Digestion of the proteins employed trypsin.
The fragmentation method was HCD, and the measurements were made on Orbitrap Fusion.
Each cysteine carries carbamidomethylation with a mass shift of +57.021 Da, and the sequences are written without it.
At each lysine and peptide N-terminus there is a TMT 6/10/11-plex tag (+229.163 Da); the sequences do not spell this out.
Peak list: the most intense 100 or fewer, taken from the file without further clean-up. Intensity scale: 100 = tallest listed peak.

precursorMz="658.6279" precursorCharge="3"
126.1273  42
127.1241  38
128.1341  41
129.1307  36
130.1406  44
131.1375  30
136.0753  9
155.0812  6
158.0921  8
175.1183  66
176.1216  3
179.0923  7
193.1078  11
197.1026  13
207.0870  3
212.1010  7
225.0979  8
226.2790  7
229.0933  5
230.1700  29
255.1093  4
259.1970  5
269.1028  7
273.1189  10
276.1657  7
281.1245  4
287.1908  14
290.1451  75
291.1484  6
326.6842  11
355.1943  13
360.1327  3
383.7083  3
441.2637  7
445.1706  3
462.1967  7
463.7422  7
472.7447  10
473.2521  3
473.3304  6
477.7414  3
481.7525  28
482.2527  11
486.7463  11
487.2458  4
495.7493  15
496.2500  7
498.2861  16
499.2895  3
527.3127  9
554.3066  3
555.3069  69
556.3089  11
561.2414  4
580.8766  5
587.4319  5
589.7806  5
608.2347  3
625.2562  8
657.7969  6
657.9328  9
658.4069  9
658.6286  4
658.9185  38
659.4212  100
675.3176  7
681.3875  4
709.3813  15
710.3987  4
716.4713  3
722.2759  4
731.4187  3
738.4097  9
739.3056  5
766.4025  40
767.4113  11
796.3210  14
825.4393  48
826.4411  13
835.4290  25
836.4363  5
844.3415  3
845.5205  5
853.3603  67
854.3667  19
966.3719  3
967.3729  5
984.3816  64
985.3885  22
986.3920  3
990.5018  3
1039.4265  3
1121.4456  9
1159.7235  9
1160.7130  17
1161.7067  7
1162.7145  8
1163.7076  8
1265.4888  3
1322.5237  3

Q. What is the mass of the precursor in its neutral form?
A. A neutral mass of 1972.862 Da follows from (m/z − 1.00728) × 3.

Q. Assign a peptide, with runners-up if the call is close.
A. GPGGGPGGSHMGGNYGDDR
Reliability: very strong
Competing matches: none

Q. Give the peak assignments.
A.
ion	m/z
reporter ion	126.13
reporter ion	127.12
reporter ion	128.13
reporter ion	129.13
reporter ion	130.14
reporter ion	131.14
imm. Y	136.08
PG internal	155.08
y1-17	158.09
y1	175.12
y1 isotope	176.12
SH-28 internal	197.10
SH-18 internal	207.09
PGG internal	212.10
SH internal	225.10
GGN internal	229.09
cleaved tag	230.17
a1	259.20
y2-17	273.12
b1	287.19
y2	290.15
y2 isotope	291.15
MGGN internal	360.13
b3	441.26
y4-17	445.17
y4	462.20
b10-18^2	486.75
b10-18^2 isotope	487.25
b10^2	495.75
b10^2 isotope	496.25
b4	498.29
b4 isotope	499.29
a5	527.31
b5	555.31
b5 isotope	556.31
b12^2	589.78
y5-17	608.23
y5	625.26
p^3	658.63
b14^2	675.32
a7	681.39
b7	709.38
y6-17	722.28
a8	738.41
y6	739.31
b8	766.40
b8 isotope	767.41
y7	796.32
b9-18	835.43
b9-18 isotope	836.44
y18^2	844.34
y9-18	966.37
y9	984.38
y9 isotope	985.39
y9 2nd isotope	986.39
b10	990.50
y10	1121.45
y12	1265.49
y13	1322.52

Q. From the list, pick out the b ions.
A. b1, b3, b4, b5, b7, b8, b10, b12 and b14.

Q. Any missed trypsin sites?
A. Count: 0.

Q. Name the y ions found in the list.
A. y1, y2, y4, y5, y6, y7, y9, y10, y12, y13 and y18.

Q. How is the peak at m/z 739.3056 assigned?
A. m/z 739.3056 = y6; the last 6 residues (NYGDDR), charge 1+.